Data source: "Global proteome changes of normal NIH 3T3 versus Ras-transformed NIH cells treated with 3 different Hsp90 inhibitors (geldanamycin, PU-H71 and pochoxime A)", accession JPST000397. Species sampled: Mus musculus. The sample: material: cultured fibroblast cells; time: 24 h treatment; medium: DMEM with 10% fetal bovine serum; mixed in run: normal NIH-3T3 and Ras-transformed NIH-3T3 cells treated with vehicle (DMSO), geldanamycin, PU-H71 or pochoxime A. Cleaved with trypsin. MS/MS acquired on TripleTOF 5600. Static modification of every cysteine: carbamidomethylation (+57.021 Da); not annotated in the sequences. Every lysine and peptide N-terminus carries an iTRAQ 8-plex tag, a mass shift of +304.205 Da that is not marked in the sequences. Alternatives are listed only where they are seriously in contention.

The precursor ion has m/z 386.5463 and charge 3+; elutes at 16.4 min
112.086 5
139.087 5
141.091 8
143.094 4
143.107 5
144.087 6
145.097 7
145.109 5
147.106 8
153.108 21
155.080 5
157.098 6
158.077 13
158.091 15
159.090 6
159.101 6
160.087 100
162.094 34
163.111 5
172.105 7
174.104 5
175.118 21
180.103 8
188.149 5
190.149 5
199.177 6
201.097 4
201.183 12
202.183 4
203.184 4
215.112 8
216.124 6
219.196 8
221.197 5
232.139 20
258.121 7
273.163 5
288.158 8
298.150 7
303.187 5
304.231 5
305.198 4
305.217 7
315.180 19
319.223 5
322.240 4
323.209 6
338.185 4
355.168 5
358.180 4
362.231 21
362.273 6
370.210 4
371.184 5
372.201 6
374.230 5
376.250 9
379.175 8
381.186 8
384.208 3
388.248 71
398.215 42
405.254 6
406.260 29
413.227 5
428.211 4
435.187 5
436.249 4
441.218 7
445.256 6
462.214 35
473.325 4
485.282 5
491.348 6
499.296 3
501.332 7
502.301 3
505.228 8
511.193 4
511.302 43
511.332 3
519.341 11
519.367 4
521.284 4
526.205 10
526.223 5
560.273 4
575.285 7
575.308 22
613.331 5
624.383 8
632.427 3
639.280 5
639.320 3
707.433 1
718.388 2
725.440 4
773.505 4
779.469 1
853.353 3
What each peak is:
  175.12 y1 +R
  232.14 y2 +G
  379.18 y3 +M(ox)
  526.21 y4 +M(ox)
  406.26 b1 +T
  519.34 b2 +I
  632.43 b3 +L
  779.47 b4 +M(ox)
  158.09 y1-NH3
  215.11 y2-NH3
  315.18 y3-CH4SO
  462.21 y4-CH4SO
  501.33 b2-H2O
  491.35 a2
  112.09 Imm-R-NH3
Peptide call: TILM(ox)M(ox)GR
Confidence: probable, 90%
Modifications: oxidation on M4 and oxidation on M5
Calculated monoisotopic mass: 1156.6251 Da
Mass error: -6.9 ppm
Source protein: Elongation factor 2 (Eef2, P58252)
Organism: Mus musculus
Neutral mass: 1156.617 Da
Order not shown by the fragments: none